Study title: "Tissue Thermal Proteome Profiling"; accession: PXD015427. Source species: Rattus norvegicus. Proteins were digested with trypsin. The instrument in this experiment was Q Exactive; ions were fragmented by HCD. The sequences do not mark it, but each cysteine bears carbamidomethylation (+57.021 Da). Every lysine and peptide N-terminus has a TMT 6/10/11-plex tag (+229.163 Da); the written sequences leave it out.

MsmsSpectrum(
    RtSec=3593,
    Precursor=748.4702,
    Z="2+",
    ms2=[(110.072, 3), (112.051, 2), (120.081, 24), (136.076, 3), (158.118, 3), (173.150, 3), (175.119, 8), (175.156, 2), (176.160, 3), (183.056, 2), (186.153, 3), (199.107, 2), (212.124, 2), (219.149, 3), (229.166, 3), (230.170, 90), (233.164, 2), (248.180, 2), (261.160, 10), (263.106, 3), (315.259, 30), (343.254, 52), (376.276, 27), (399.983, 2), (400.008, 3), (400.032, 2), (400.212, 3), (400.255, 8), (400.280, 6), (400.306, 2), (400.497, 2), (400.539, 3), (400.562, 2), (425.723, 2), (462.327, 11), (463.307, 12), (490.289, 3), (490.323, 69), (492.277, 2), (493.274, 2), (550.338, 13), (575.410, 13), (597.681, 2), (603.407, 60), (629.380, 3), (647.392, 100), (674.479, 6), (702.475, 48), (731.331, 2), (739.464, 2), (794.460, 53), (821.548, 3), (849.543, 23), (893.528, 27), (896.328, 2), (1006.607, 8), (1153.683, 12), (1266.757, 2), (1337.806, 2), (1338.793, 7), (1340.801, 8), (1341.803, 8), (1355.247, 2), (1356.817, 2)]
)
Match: LFIVFPSSK
Confidence in the match: firm
Modifications: only the fixed ones; Molecular formula: C68[13C]8H120N12[15N]2O16; Calculated mass: 1494.9216 Da; Explained intensity: 85%; Bond coverage: 8 of 8
Interpreted peaks: 376.276 y1 +K, 463.307 y2 +S, 550.338 y3 +S, 647.392 y4 +P, 794.460 y5 +F, 893.528 y6 +V, 1006.607 y7 +I, 1153.683 y8 +F, 343.254 b1 +L, 490.323 b2 +F, 603.407 b3 +I, 702.475 b4 +V, 849.543 b5 +F, 629.380 y4-18, 315.259 a1, 462.327 a2, 575.410 a3, 674.479 a4, 821.548 a5, 739.464 precursor-18^2, 233.164 int FI-28, 261.160 int FI, 120.081 F immonium, 230.170 cleaved tag